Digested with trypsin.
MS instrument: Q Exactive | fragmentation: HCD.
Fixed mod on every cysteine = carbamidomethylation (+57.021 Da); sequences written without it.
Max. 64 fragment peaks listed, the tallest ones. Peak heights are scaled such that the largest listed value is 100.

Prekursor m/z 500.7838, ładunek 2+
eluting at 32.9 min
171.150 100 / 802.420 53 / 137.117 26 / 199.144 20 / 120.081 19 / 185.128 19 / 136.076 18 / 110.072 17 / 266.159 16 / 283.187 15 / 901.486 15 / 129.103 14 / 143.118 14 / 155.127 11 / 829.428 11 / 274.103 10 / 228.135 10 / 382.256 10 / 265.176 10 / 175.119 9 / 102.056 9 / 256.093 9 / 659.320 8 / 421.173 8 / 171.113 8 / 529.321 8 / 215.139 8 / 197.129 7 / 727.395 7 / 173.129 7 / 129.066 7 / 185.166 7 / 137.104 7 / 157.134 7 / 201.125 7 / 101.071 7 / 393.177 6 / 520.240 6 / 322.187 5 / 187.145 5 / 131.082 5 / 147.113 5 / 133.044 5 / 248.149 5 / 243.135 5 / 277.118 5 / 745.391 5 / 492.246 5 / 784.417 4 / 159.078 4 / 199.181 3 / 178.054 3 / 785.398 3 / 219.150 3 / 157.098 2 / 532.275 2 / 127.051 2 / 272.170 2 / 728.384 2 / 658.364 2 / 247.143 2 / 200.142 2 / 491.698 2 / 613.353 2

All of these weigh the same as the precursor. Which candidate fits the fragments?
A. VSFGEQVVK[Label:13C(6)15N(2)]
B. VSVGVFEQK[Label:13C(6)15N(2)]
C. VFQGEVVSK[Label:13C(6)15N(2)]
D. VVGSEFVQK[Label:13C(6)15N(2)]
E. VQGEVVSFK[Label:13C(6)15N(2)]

Chosen: D (VVGSEFVQK[Label:13C(6)15N(2)]). Looking at matched b and y ions, we get 3 for A, 4 for B, 3 for C, 9 for D and 3 for E.

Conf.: 99%
Interpreted peaks:
ion	m/z
immonium Q	101.071
immonium E	102.056
immonium F	120.081
internal VG-CO	129.103
y1-H2O	137.117
y1	155.127
internal VG	157.098
a2	171.150
b2	199.144
internal FV-CO	219.150
internal VQ	228.135
internal FV	247.143
internal GSE-H2O	256.093
y2-H2O	265.176
y2-NH3	266.159
internal GSE	274.103
internal EF	277.118
y2	283.187
y3	382.256
internal GSEF	421.173
y4	529.321
y5	658.364
y6-H2O	727.395
y6	745.391
y7-H2O	784.417
y7-NH3	785.398
y7	802.420
y8	901.486